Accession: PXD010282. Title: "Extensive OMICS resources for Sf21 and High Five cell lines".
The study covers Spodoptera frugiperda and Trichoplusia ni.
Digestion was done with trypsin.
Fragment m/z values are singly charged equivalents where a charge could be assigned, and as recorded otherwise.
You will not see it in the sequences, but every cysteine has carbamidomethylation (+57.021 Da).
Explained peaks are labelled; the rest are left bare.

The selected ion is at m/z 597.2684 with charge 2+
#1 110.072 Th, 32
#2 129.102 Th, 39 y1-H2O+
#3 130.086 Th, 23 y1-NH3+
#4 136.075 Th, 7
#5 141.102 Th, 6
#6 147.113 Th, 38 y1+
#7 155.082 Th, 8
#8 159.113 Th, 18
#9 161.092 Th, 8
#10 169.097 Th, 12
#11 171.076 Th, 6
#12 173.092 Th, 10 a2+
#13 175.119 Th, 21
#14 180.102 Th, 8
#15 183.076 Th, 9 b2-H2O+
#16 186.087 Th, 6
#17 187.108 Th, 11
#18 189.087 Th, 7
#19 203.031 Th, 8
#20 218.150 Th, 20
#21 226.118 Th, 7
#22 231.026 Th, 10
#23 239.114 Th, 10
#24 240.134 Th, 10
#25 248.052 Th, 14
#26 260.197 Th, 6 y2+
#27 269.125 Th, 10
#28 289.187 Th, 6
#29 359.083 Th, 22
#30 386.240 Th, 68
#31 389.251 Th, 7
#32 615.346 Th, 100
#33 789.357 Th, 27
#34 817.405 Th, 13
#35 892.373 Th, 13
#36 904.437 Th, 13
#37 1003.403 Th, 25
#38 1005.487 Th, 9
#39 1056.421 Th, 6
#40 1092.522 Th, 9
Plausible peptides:
  EAANCQEMLK [0.60]